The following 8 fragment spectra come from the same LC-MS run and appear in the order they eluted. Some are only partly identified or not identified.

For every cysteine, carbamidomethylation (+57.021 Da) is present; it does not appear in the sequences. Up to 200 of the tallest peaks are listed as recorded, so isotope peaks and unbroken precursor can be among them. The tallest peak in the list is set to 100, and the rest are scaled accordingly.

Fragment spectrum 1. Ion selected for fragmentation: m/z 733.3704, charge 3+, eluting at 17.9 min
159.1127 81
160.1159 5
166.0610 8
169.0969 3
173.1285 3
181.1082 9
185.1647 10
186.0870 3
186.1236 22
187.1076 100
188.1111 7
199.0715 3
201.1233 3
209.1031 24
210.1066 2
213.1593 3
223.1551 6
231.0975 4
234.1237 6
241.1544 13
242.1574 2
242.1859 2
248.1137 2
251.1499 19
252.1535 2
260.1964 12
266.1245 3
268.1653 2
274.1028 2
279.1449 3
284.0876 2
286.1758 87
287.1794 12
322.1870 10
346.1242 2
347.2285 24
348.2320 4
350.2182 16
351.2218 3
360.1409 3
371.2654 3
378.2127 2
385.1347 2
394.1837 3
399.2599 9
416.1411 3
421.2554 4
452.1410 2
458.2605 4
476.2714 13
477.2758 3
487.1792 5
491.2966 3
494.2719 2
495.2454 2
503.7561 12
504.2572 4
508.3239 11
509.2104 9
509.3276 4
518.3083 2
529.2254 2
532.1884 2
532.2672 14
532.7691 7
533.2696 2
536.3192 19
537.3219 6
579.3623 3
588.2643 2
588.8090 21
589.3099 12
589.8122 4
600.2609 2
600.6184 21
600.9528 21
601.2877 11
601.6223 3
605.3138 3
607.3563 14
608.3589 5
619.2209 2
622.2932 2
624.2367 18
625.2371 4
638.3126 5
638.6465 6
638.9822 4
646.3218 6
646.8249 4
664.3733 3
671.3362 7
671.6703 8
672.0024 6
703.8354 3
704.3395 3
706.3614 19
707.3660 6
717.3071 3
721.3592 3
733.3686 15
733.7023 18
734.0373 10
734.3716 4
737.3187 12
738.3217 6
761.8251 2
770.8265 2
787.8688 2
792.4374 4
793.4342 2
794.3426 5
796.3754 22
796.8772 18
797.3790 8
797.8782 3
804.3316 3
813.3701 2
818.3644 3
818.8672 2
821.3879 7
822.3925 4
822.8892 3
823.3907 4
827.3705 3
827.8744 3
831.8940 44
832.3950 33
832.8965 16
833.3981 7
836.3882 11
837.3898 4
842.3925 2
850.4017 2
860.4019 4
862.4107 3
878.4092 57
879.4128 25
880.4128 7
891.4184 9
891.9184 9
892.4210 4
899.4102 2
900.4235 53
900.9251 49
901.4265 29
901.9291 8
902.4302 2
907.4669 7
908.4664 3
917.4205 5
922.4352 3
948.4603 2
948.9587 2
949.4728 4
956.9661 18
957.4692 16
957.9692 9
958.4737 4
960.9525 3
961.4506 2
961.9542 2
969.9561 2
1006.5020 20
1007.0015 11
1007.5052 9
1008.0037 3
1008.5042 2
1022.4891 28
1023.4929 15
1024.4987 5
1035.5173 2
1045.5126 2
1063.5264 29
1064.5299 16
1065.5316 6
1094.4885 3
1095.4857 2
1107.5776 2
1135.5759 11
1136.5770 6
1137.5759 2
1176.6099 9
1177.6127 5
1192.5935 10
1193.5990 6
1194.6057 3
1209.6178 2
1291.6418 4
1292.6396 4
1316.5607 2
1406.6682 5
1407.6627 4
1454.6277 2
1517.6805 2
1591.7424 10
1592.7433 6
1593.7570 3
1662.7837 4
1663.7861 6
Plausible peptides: unassigned
Neutral mass: 2197.089 Da

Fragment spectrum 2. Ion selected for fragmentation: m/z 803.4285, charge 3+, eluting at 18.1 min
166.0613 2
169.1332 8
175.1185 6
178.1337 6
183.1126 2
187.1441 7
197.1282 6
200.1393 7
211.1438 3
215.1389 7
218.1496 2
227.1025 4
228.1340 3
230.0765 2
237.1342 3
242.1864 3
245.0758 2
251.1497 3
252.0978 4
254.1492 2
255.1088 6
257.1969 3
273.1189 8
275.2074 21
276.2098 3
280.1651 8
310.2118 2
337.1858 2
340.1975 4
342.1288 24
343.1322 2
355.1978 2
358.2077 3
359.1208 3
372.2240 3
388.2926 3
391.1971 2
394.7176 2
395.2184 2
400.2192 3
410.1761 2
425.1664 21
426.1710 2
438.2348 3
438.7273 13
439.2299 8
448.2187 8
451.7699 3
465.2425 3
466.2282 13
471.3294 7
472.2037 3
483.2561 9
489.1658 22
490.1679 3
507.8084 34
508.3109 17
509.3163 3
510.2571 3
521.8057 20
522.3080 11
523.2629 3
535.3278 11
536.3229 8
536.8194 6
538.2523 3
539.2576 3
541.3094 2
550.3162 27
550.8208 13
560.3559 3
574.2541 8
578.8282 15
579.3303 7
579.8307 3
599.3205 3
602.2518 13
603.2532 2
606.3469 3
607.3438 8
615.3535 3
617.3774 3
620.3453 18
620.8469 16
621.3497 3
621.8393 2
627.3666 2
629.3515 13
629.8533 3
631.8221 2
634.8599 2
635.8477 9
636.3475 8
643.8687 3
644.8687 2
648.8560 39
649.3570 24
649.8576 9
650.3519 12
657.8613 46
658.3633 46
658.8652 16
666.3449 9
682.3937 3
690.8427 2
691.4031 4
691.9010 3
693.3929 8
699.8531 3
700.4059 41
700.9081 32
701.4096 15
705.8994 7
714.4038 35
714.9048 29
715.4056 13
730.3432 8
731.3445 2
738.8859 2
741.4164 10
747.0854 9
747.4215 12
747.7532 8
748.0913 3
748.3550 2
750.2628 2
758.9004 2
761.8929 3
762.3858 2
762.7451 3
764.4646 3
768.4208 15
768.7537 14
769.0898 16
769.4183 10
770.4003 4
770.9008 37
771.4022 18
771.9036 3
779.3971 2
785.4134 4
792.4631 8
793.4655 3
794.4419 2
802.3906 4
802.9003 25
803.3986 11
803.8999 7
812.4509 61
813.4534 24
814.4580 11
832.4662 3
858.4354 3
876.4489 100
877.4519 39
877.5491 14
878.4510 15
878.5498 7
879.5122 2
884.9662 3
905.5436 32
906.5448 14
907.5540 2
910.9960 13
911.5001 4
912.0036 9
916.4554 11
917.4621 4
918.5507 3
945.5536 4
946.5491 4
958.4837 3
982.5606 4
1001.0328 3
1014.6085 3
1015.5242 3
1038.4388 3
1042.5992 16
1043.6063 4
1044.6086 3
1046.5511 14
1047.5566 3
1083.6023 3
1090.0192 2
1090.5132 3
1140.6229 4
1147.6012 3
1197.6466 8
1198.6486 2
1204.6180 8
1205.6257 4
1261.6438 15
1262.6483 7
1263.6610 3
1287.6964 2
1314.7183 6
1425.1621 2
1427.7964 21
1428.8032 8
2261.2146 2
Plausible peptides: unidentified
Neutral mass: 2407.264 Da

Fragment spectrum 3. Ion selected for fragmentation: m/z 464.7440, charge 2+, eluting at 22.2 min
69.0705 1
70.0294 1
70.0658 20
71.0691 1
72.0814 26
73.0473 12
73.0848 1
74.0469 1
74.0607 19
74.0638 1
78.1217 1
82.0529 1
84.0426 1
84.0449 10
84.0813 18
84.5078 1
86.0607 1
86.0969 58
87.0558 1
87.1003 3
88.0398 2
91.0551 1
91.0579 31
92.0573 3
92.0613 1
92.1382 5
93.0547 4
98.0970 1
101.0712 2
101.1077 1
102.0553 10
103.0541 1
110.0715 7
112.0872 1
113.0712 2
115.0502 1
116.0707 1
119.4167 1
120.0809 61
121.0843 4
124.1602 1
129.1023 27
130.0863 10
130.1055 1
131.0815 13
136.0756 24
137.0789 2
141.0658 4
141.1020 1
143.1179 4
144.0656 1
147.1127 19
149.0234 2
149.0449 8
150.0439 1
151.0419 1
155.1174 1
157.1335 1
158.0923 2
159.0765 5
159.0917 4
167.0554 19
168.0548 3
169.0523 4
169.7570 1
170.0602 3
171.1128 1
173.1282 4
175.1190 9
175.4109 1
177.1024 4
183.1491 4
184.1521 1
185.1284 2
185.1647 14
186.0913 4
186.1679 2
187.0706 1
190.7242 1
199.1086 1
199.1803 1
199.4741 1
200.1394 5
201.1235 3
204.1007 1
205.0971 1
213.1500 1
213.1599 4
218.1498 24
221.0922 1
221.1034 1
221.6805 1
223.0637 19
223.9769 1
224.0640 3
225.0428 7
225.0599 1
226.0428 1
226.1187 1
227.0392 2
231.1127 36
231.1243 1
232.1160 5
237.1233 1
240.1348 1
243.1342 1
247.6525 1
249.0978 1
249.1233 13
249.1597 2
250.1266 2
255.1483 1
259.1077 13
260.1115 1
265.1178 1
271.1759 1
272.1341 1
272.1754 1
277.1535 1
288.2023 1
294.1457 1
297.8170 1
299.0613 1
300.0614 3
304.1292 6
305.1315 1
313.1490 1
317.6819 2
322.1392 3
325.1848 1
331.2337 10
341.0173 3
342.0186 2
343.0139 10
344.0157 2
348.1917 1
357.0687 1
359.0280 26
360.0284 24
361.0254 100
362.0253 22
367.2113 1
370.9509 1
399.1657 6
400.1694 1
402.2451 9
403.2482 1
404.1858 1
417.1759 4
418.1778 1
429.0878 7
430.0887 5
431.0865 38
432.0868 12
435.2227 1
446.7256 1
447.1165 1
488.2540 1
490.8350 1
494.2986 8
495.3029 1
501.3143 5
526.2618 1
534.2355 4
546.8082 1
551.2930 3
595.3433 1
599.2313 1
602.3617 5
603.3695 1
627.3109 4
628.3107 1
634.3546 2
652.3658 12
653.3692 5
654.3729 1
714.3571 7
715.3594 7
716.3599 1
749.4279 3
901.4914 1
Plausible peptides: {"EFGTYLAK": 0.98}
Molecular formula: C44H65N9O13
Matched intensity: 36%
Source protein: 2Fe-2S iron-sulfur cluster-binding domain protein (cutS, C7GE77)
Residues: 82-89
Species: Roseburia intestinalis
Neutral mass: 927.473 Da
Fragment ions:
imm. T: 74.0607
imm. E-H2O: 84.0449
imm. K-NH3: 84.0813
imm. L/I: 86.0969
imm. L/I iso1: 87.1003
imm. K: 101.1077
a1: 102.0553
imm. F: 120.0809
imm. F iso1: 121.0843
y1-H2O: 129.1023
y1-NH3: 130.0863
y1-H2O iso1: 130.1055
imm. Y: 136.0756
imm. Y iso1: 137.0789
y1: 147.1127
y2-H2O: 200.1394
y2-NH3: 201.1235
y2: 218.1498
y4++: 247.6525
a2: 249.1233
a2 iso1: 250.1266
b2-H2O: 259.1077
b2-H2O iso1: 260.1115
int GTY-H2O: 304.1292
int GTY-H2O iso1: 305.1315
y6-H2O++: 317.6819
int GTY: 322.1392
y3: 331.2337
int YLA: 348.1917
b4-H2O: 417.1759
b4-H2O iso1: 418.1778
int GTYL: 435.2227
y4: 494.2986
y4 iso1: 495.3029
y5: 595.3433
y6-H2O: 634.3546
y6: 652.3658
y6 iso1: 653.3692
y6 iso2: 654.3729

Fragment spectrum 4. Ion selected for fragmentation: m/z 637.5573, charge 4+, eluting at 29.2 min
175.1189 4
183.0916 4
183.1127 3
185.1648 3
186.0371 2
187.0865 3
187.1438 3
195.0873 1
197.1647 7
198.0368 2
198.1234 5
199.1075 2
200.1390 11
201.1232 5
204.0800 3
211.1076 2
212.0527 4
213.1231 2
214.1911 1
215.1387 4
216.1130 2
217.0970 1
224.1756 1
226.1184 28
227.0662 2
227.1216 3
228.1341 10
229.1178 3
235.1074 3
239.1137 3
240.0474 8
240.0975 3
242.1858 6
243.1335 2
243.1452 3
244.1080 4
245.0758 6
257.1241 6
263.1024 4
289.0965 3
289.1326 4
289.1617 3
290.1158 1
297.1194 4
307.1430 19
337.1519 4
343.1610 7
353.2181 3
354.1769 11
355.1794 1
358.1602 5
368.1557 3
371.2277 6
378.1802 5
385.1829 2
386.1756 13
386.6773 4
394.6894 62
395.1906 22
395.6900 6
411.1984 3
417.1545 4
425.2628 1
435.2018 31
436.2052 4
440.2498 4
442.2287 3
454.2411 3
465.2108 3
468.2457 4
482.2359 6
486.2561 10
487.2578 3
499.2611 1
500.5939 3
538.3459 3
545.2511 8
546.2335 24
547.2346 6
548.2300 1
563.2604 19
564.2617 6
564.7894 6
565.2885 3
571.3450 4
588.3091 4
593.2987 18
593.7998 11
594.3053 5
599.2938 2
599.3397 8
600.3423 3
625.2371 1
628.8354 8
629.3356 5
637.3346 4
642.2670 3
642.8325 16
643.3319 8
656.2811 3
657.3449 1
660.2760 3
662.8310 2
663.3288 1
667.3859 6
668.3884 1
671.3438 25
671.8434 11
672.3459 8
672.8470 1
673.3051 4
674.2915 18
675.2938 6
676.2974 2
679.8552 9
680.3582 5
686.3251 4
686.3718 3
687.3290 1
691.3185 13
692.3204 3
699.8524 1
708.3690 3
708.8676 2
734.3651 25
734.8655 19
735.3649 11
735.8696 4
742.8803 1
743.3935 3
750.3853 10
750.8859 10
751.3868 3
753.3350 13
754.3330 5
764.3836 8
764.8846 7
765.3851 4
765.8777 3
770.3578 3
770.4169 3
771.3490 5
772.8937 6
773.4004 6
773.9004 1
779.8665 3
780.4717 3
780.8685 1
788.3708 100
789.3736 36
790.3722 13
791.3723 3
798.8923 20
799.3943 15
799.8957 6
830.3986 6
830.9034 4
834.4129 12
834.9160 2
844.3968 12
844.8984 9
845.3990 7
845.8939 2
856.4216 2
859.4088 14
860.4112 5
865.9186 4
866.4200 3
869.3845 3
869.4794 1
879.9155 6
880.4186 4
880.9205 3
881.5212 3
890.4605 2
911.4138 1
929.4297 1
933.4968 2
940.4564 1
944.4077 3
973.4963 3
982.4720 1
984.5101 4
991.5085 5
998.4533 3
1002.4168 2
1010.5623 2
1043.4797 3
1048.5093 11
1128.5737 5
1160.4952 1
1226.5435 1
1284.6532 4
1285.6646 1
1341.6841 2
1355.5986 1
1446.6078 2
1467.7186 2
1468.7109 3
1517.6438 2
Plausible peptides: not identified
Neutral mass: 2546.200 Da
Some peaks fit a peptide that may have been co-isolated: FDETIELHIR (2+, m/z 636.83): y1 175.1189, b2 263.1024, y3 425.2628, y4 538.3459, y5 667.3859, y6 780.4717, y7 881.5212, y8 1010.5623

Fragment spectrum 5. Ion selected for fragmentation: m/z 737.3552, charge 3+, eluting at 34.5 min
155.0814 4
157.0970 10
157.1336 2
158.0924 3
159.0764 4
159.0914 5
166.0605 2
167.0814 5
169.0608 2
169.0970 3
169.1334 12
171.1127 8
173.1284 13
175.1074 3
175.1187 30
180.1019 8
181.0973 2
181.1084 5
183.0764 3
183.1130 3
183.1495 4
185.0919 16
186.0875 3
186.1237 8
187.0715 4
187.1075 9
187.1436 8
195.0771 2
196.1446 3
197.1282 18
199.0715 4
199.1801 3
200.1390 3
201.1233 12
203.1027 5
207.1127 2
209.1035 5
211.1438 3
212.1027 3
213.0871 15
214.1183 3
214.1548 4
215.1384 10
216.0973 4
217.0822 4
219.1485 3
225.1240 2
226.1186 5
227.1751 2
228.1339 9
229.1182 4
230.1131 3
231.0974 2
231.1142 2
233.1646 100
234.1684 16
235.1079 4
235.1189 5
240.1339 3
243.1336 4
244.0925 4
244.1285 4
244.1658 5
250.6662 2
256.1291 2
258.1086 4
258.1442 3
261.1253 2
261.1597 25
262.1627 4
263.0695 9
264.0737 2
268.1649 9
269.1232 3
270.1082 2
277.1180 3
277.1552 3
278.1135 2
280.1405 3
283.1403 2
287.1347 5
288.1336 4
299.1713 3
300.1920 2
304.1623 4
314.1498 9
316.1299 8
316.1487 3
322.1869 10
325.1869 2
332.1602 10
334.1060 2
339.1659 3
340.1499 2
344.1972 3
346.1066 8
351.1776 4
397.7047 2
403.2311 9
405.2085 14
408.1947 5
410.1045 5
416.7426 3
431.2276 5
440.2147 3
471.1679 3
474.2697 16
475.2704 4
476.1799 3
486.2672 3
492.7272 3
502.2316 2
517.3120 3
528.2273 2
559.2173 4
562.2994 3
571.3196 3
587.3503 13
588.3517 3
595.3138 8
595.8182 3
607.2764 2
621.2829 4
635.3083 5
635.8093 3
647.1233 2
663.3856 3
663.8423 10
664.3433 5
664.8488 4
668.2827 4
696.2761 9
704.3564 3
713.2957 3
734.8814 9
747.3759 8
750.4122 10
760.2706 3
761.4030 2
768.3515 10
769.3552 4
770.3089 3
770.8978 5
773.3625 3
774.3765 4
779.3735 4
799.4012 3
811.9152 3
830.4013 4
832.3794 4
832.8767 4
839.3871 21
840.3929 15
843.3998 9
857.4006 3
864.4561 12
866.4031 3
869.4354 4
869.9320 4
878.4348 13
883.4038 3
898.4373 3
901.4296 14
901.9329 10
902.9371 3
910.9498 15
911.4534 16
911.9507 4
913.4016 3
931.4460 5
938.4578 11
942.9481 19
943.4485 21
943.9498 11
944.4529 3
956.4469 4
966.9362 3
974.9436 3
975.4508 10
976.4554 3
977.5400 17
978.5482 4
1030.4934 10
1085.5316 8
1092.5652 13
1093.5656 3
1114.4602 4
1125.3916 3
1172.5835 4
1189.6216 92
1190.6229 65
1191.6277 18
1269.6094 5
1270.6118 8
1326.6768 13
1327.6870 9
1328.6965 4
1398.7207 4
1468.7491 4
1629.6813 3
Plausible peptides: unidentified
Neutral mass: 2209.044 Da
Some peaks fit a peptide that may have been co-isolated: LGEHNIDVLEGNEQFINAAK (3+, m/z 737.71): b2 171.1127, y4 403.2311, y6 663.3856, b6 664.3433, b7 779.3735, b8 878.4348

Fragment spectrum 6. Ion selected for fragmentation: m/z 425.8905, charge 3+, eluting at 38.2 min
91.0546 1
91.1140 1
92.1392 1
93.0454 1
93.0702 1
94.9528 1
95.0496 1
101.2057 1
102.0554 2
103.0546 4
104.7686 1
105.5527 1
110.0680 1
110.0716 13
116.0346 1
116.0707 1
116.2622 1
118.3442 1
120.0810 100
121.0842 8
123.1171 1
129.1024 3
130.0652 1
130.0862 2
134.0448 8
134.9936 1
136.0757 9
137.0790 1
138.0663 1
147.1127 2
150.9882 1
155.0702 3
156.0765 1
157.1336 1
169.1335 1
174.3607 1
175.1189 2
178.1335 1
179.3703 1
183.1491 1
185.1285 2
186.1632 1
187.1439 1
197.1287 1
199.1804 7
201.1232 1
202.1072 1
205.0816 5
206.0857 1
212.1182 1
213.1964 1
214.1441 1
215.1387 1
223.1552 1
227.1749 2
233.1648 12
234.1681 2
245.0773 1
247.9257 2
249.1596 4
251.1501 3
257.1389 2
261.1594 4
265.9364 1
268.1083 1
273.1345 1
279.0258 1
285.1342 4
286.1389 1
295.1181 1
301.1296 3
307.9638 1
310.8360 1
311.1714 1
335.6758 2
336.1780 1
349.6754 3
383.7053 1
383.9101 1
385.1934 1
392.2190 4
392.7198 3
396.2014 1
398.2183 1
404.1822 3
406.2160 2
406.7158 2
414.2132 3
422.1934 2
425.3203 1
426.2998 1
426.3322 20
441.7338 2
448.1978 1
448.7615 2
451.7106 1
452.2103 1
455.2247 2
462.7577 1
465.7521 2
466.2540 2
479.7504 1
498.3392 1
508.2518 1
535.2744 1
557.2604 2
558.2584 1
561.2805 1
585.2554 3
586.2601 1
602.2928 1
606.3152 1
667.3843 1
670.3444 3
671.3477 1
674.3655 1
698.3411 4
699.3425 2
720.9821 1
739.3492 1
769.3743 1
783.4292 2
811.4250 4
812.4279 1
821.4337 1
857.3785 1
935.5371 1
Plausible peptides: no reliable match
Neutral mass: 1274.650 Da

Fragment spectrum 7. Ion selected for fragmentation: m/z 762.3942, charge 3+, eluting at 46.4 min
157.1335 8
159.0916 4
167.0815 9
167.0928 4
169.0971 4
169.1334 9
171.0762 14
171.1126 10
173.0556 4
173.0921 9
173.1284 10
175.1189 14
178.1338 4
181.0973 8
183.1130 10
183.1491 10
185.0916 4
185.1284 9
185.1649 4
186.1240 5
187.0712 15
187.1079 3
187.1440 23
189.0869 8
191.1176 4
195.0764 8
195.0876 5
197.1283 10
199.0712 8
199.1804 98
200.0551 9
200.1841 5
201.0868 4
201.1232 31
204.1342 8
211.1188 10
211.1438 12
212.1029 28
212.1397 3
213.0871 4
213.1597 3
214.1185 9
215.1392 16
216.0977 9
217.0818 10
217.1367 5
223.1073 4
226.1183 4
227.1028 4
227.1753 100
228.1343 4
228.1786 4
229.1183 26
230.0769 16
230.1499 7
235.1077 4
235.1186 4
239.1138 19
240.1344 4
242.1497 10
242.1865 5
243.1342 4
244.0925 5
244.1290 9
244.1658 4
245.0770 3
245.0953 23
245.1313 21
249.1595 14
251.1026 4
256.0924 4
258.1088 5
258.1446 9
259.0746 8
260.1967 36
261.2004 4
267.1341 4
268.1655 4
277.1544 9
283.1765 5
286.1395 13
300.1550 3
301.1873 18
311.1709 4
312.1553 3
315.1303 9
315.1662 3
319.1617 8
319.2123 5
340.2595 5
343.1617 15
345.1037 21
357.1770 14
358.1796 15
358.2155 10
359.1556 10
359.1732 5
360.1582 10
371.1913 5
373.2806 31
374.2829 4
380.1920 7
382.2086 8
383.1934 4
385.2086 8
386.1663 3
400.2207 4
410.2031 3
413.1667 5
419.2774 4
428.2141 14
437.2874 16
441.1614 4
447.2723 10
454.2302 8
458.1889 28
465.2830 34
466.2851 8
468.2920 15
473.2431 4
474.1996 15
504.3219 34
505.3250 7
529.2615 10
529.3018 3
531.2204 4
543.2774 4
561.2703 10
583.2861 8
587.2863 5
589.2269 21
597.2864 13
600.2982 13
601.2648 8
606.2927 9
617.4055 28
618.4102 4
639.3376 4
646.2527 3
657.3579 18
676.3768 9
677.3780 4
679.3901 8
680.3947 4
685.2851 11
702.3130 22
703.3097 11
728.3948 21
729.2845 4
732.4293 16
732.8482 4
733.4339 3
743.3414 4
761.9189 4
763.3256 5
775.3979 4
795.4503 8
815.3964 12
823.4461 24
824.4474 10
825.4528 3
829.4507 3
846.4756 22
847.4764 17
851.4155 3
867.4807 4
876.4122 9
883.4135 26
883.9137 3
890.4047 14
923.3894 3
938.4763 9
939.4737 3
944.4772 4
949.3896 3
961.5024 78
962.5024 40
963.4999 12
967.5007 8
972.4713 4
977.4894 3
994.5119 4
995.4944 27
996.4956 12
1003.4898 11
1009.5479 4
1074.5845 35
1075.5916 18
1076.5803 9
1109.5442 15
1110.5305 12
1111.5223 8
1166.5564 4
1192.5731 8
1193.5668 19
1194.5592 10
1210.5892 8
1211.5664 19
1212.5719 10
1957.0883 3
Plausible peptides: no peptide assigned
Neutral mass: 2284.161 Da

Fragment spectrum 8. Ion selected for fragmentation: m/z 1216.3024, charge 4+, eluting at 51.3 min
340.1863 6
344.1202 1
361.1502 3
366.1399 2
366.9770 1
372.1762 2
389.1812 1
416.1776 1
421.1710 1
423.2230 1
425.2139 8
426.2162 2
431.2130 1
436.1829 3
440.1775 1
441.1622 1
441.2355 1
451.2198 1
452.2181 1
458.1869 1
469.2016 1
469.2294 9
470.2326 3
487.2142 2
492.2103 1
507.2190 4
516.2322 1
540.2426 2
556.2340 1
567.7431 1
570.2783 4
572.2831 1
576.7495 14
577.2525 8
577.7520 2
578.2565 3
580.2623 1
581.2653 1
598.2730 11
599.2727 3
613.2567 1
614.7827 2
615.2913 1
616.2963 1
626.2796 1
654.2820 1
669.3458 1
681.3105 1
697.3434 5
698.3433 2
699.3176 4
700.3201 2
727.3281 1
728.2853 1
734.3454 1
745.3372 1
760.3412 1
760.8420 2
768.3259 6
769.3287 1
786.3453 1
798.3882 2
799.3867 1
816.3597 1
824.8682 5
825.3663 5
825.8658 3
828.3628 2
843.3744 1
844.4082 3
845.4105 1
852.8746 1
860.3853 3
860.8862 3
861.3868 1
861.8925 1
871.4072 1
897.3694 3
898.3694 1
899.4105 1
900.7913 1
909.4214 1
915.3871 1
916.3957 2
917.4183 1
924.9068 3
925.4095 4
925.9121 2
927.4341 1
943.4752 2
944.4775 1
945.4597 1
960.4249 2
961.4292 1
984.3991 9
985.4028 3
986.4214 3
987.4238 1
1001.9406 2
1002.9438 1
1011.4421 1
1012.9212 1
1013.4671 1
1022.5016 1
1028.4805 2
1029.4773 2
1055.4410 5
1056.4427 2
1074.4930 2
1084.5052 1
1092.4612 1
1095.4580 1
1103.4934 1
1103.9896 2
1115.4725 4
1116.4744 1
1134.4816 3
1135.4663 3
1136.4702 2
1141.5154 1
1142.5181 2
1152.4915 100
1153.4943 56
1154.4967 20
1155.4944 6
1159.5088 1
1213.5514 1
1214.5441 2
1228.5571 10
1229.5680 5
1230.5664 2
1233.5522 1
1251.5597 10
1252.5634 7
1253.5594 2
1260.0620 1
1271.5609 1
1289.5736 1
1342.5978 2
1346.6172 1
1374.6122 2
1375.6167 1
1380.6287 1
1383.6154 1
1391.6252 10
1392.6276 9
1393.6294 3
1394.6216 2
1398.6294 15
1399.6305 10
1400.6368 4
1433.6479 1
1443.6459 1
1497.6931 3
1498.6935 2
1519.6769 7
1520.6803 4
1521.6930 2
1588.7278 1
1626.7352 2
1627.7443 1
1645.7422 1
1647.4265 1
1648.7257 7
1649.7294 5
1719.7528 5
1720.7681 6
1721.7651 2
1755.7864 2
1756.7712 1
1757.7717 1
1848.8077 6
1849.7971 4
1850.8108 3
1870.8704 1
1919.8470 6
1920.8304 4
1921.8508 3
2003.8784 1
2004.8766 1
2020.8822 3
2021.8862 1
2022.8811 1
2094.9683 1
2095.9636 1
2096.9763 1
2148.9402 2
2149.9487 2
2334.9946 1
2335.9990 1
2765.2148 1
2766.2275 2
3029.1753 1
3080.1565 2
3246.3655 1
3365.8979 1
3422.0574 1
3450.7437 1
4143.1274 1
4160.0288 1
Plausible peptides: unknown
Neutral mass: 4861.180 Da

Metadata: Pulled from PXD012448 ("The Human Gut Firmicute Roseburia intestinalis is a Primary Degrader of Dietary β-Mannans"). The sample under study is from Roseburia intestinalis L1-82. The study asks how the gut Firmicute Roseburia intestinalis degrades dietary β-mannans. Cultures grown on YCFA with glucose or acetylated galactoglucomannan (AcGGM) as sole carbon source were compared by label-free proteomics of gel-fractionated proteins. Recorded for this sample: strain: L1-82; genome: PRJNA30005; medium: YCFA with 0.5% acetylated galactoglucomannan; time: mid-exponential phase. Digestion enzyme: trypsin. Instrument: Q Exactive (fragmentation by HCD).